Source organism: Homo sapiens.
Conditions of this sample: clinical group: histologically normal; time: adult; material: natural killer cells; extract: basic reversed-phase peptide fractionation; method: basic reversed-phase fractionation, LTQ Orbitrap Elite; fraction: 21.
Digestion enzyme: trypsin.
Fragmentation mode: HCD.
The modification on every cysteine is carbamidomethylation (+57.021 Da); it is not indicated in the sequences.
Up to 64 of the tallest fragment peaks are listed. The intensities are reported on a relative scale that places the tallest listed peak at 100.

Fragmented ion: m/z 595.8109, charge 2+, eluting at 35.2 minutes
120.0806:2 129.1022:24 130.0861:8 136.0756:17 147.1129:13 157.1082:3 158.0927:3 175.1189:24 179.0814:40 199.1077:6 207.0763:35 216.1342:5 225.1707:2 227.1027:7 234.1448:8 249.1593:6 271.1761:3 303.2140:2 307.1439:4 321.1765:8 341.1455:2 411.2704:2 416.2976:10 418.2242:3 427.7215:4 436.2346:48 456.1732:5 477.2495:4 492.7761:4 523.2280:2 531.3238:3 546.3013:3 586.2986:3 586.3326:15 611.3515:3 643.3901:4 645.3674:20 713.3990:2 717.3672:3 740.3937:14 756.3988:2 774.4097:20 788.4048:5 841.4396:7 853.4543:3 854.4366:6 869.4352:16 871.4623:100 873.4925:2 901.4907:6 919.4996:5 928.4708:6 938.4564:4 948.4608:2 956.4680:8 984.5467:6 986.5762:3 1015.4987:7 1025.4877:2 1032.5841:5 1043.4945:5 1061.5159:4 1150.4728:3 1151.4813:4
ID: (carb)-YLPENDLKR
Certainty: very strong
Other possibilities: none found
Modified residues: carbamylation on the N-terminus | Theoretical neutral mass: 1189.6091 Da | Backbone bonds with an ion: 8 of 8 | Species: Homo sapiens | Observed mass: 1189.607 Da | Order not fixed by the main ion series: none
Assigned peaks: 136.0756 [Imm-Y] | 157.1082 [y1-H2O] | 158.0927 [y1-NH3] | 175.1189 [y1] | 179.0814 [a1] | 199.1077 [internal PE-CO] | 207.0763 [b1] | 227.1027 [internal PE] | 303.2140 [y2] | 341.1455 [internal PEN] | 416.2976 [y3] | 427.7215 [y7-NH3^2] | 436.2346 [y7^2] | 456.1732 [internal PEND] | 492.7761 [y8^2] | 531.3238 [y4] | 645.3674 [y5] | 756.3988 [y6-H2O] | 774.4097 [y6] | 853.4543 [y7-H2O] | 854.4366 [y7-NH3] | 871.4623 [y7] | 984.5467 [y8]